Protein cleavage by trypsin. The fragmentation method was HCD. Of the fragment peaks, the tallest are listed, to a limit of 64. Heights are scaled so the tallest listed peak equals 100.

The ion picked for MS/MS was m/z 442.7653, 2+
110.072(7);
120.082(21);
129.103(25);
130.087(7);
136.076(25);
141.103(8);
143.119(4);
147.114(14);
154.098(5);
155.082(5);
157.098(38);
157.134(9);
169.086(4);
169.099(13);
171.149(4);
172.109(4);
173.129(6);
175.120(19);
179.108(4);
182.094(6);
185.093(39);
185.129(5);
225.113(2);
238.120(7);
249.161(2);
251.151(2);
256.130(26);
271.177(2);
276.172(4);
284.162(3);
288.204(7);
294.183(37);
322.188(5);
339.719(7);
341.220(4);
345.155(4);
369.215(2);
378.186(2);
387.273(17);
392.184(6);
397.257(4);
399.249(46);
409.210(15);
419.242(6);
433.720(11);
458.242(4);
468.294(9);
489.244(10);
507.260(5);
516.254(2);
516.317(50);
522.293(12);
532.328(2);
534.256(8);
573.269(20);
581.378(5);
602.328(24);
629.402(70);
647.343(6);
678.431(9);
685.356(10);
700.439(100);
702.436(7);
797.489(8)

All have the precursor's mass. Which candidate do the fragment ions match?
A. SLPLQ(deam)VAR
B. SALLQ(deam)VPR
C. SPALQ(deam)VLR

Answer: C
Series b and y, matched ions: 4 for A, 3 for B and 11 for C.

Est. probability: 99%
Explained peaks:
141.10 → PA-CO internal
157.10 → a2+
157.13 → AL-CO internal
169.10 → PA internal
175.12 → y1+
185.09 → b2+
185.13 → AL internal
238.12 → b3-H2O+
256.13 → b3+
271.18 → y2-NH3+
288.20 → y2+
341.22 → a4+
369.22 → b4+
387.27 → y3+
399.25 → y7++
516.32 → y4+
629.40 → y5+
700.44 → y6+
797.49 → y7+